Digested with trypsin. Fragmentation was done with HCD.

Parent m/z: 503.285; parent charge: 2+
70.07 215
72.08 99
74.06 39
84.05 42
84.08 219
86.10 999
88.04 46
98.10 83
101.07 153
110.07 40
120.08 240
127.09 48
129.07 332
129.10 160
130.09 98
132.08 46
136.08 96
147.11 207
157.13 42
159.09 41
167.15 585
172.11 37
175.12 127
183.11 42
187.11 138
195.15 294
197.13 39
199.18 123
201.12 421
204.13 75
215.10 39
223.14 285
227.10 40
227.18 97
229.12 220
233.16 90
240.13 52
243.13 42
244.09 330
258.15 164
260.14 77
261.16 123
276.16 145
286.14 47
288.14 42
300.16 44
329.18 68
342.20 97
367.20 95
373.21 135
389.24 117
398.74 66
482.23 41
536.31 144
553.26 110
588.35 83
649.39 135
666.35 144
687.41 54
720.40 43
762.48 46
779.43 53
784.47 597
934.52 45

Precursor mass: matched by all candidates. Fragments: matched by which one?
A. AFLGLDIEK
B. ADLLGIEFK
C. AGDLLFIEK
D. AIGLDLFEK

C fits best. The matched b and y ions number 4 for A, 4 for B, 9 for C and 4 for D.

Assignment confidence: confident, 99%
Annotation: 84.05 imm. E-H2O | 84.08 imm. K-NH3 | 86.10 imm. L/I | 88.04 imm. D | 101.07 a2 | 120.08 imm. F | 129.07 b2 | 129.10 y1-H2O | 130.09 y1-NH3 | 147.11 y1 | 244.09 b3 | 258.15 y2-H2O | 276.16 y2 | 286.14 int GDL | 389.24 y3 | 536.31 y4 | 649.39 y5 | 762.48 y6 | 934.52 y8
Probably co-isolated: DLILADYGK (2+), giving 204.13 y2 | 229.12 b2 | 342.20 b3 | 367.20 y3 | 482.23 y4 | 553.26 y5 | 666.35 y6 | 779.43 y7